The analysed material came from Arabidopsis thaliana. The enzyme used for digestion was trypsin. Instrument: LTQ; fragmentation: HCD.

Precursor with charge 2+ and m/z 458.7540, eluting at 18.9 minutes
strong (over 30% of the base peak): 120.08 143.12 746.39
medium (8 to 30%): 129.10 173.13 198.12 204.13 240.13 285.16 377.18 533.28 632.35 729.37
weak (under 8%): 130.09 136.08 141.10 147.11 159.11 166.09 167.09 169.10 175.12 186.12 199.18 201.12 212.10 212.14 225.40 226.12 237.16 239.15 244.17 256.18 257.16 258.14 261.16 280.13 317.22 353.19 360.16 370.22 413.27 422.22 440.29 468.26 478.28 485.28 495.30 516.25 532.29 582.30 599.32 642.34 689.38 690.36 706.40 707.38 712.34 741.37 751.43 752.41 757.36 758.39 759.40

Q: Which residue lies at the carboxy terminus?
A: F, phenylalanine.

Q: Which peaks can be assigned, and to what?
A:
166.09,y1 +F
280.13,y2 +N
377.18,y3 +P
533.28,y4 +R
632.35,y5 +V
746.39,y6 +N
285.16,b2 +[Carbamidomethyl]-LN
360.16,y3-NH3
516.25,y4-NH3
729.37,y6-NH3
143.12,a1
257.16,a2
212.10,PN internal
256.18,VR internal
370.22,NVR internal
120.08,F immonium

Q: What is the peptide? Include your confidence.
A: [Carbamidomethyl]-LNVRPNF
Confidence: fairly confident

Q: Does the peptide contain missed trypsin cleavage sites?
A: No.

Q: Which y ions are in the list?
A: y1, y2, y3, y4, y5 and y6.

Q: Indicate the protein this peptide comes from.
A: Catalase-1 (CAT1, Q96528), residues 486 to 492; the same sequence is also encoded elsewhere (other genes: 1).

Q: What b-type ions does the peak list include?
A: b2.